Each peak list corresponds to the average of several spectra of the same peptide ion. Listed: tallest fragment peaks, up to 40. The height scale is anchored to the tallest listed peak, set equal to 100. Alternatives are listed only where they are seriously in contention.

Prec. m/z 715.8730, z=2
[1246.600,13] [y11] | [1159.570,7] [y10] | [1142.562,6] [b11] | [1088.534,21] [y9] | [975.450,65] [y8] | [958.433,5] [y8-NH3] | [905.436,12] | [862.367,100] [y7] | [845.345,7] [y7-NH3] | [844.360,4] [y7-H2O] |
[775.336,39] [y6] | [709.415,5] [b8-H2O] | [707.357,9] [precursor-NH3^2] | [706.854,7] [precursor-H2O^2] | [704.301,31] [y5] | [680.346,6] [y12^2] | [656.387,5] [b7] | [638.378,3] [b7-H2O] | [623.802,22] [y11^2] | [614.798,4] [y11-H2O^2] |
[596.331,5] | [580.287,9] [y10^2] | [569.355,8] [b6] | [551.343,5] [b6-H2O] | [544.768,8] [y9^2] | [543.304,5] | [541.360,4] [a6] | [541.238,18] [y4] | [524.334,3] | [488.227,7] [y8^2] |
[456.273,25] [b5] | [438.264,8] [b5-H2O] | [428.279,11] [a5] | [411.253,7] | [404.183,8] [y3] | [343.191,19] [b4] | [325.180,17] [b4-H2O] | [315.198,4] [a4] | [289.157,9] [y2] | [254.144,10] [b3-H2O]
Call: ALSALLSAYHDNR
How sure: very strong
Chemical formula: C62H99N19O20 | Explained intensity: 94% | Backbone bonds with an ion: 11 of 12 | Order not shown by the fragments: N12-R13

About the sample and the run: Sampled organism(s): Zea mays. Peptides were fragmented with CID.